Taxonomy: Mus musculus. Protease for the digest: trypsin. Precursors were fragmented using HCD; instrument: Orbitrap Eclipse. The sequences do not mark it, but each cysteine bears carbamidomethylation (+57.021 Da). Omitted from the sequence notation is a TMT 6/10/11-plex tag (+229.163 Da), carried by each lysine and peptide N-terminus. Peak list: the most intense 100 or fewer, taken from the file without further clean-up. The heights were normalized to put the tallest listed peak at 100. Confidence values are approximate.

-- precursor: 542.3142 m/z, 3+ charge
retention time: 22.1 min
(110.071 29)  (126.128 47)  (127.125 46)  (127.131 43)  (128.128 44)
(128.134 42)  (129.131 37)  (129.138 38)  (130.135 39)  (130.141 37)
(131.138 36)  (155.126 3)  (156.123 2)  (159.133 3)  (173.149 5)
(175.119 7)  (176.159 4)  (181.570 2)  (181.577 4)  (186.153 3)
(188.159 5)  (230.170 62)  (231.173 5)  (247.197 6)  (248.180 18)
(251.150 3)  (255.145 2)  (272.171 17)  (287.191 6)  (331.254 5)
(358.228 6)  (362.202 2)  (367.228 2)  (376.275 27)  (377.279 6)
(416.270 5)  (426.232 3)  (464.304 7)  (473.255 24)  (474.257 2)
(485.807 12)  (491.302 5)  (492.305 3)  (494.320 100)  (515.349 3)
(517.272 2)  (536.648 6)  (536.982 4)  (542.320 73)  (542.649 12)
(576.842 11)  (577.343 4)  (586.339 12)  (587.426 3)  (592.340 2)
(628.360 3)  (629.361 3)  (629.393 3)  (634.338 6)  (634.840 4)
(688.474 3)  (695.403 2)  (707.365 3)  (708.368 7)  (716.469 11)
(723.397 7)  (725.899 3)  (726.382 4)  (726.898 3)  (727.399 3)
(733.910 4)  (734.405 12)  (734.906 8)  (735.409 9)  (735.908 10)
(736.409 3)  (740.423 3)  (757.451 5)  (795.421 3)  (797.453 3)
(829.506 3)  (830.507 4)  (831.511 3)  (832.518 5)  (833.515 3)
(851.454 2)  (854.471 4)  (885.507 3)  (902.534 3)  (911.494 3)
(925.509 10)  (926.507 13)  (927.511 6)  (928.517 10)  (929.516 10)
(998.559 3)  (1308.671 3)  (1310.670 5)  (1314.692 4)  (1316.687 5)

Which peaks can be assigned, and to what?
376.275 = y1+; 902.534 = y5+; 576.842 = y7++; 358.228 = b1+; 473.255 = b2+; 586.339 = b3+; 723.397 = b4+; 362.202 = b4++; 851.454 = b5+; 426.232 = b5++; 515.349 = y2-NH3+; 629.393 = y3-NH3+; 757.451 = y4-NH3+; 885.507 = y5-NH3+; 695.403 = a4+; 110.071 = imm H; 230.170 = tag ion; 126.128 = tag reporter; 127.125 = tag reporter; 127.131 = tag reporter; 128.128 = tag reporter; 128.134 = tag reporter; 129.131 = tag reporter; 129.138 = tag reporter; 130.135 = tag reporter; 130.141 = tag reporter; 131.138 = tag reporter; 231.173 = tag ion M+1; 377.279 = y1+ M+1; 474.257 = b2+ M+1; 577.343 = y7++ M+1

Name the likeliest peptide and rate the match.
QDLHQQNRK
Probability: 0.99
Competing matches: nothing close

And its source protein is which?
Epithelial membrane protein 2 (Emp2, O88662), residues 126 to 134; it is shared, with other genes numbering 1.